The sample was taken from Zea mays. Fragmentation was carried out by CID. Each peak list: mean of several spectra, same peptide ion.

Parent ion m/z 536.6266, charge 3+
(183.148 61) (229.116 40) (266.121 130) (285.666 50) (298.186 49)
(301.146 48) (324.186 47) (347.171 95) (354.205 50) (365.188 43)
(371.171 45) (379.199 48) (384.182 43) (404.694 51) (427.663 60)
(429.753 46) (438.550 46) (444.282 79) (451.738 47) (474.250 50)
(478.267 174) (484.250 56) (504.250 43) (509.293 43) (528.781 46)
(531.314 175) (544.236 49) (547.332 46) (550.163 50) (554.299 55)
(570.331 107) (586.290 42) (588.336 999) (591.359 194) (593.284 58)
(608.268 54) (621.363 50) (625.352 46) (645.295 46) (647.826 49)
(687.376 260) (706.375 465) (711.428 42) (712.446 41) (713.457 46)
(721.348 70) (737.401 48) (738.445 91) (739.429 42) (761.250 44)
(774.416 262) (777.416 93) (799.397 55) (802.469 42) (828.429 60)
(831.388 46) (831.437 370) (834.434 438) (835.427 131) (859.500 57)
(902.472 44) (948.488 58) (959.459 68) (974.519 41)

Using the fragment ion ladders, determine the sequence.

Precursor m/z 536.6266, charge 3+, neutral mass 1606.858 Da.

y ions, from the C-terminus, starting at water plus a proton (19.018):
y? 444.282: +425.264 = an unread stretch
y? 531.314: +87.032 = S
y? 588.336: +57.022 = G
y? 774.416: +186.080 = W
y? 831.437: +57.021 = G
y? 902.472: +71.035 = A
Beyond the last y ion, up to the whole peptide (MH+): 705.39 = an unread stretch

Here is the b series, read from the N-terminus and starting from a proton (1.007):
b2 266.121: +265.114 = a gap, perhaps H + Q
b3 365.188: +99.067 = V
b4 478.267: +113.079 = L/I
b5 591.359: +113.092 = L/I
b6 706.375: +115.016 = D
b7 777.416: +71.041 = A
b8 834.434: +57.018 = G

Putting the steps together: [265.114]VLLDAGWGS[425.264]. This is not a full sequence. Mass does not tell L from I, so L stands for either.

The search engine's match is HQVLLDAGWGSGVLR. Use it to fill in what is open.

The gap of 265.114 is HQ, calculated 265.117.
The gap of 425.264 is GVLR, calculated 425.275.
The peptide's calculated mass is 1606.858 Da.

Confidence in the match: 0.99
Identified fragments: 444.282 y(4), 531.314 y(5), 588.336 y(6), 774.416 y(7), 831.437 y(8), 902.472 y(9), 451.738 y(9) 2+, 266.121 b(2), 365.188 b(3), 478.267 b(4), 591.359 b(5), 706.375 b(6), 777.416 b(7), 834.434 b(8), 570.331 y(6)-H2O, 285.666 y(6)-H2O 2+, 379.199 y(7)-NH3 2+, 347.171 b(3)-H2O, 229.116 int. LD, 301.146 int. GSGV, 835.427 b(8) isotope